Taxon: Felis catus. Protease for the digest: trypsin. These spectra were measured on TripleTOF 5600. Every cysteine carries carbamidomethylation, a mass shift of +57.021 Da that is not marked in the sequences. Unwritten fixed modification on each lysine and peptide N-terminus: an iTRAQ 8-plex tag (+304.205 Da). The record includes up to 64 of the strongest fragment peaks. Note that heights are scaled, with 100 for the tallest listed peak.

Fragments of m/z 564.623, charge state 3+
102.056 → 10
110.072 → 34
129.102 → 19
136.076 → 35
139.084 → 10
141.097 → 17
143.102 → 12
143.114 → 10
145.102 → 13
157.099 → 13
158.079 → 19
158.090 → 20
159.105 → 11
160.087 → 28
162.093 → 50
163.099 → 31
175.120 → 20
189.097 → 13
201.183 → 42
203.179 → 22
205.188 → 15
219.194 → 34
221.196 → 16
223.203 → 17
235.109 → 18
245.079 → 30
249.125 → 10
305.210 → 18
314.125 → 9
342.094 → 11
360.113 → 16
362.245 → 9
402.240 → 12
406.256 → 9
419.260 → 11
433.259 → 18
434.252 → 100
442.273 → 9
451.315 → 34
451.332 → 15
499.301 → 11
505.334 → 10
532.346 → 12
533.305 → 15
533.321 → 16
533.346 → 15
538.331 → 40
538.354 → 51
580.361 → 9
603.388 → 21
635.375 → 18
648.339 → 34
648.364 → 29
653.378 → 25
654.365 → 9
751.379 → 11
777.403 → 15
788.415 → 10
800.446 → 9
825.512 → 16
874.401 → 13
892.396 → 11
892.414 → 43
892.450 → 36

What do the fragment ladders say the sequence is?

The precursor ion (m/z 564.623, charge 3+) has a neutral mass of 1690.847 Da.

Reading from the C-terminal end, the y series starts at water plus a proton (19.018):
y1 451.315: +432.297 = K(+304.21)
y2 538.354: +87.039 = S
y3 653.378: +115.024 = D
y4 800.446: +147.068 = F
What remains between the final y ion and the whole peptide (MH+)? 891.41 = a gap, left open

b series, N-terminal end first, starting from the mass of a proton (1.007):
b1 434.252: +433.245 = E with the terminal +304.21
b2 533.321: +99.069 = V
b3 648.339: +115.018 = D
b5 892.414: +244.075 = tentatively D + E, or M(+15.99) + P, order unknown

Reading, N- to C-terminus: EVD(244.075 Da)FDSK (unresolved stretches are given as masses).

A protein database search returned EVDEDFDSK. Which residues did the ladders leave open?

The gap of 244.075 is ED, calculated 244.070.
The whole peptide comes to 1690.851 Da, against 1690.847 measured.

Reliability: very high
Ions assigned: y1 at 451.315 | y2 at 538.354 | y3 at 653.378 | y4 at 800.446 | b1 at 434.252 | b2 at 533.321 | b3 at 648.339 | b4 at 777.403 | b5 at 892.414 | y3-H2O at 635.375 | b5-H2O at 874.401 | a1 at 406.256 | a2 at 505.334 | imm. E at 102.056 | cleaved tag at 305.210